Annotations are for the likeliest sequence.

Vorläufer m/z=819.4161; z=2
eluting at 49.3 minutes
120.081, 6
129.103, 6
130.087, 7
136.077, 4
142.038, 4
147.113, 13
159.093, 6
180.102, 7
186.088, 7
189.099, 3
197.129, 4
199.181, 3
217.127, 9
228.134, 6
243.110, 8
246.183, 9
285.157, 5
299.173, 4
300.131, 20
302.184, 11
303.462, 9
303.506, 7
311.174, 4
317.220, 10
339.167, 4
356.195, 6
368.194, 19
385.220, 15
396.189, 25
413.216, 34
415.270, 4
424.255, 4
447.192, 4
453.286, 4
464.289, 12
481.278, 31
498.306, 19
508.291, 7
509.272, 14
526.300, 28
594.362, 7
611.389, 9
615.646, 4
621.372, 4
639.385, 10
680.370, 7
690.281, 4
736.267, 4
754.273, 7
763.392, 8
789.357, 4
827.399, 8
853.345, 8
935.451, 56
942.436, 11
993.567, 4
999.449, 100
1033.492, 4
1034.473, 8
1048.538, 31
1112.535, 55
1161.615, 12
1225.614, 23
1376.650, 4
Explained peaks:
y1 +K	147.113
y2 +V	246.183
y3 +A	317.220
y4 +F	464.289
y6 +SE	680.370
y7 +M(ox)	827.399
y8 +D	942.436
y9 +G	999.449
y10 +I	1112.535
y11 +L	1225.614
b3 +IGG	228.134
b4 +G	285.157
b5 +Q	413.216
b6 +L	526.300
b7 +I	639.385
y1-H2O	129.103
y1-NH3	130.087
y9-CH4SO	935.451
y10-CH4SO	1048.538
y11-CH4SO	1161.615
b5-NH3	396.189
b6-H2O	508.291
b6-NH3	509.272
b7-H2O	621.372
a5	385.220
a6	498.306
a7	611.389
internal GQ	186.088
internal GGQ	243.110
internal GQL	299.173
internal GGGQ	300.131
internal GGQL	356.195
imm(F)	120.081
Peptide matches:
* IGGGQLIGDM(ox)SEFAVK - secure, 99%
Modifications: oxidation on M10
Calculated mass: 1636.8131 Da
Precursor mass error: +2.8 ppm
Backbone bonds with an ion: 12 of 15
Protein match: Ubiquitin conjugation factor E4 A (Ube4A, Q9U4F8)
Protein positions: 882-897
Protein's organism: Drosophila melanogaster
Measured neutral mass: 1636.818 Da

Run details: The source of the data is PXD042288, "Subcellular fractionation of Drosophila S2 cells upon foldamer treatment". This one is from Drosophila melanogaster. Experimental condition: material: cultured cells; medium: Schneider's Drosophila medium; time: 48 h. The peptides result from digestion with trypsin. For these measurements the instrument was Q Exactive HF and fragmentation was done by HCD.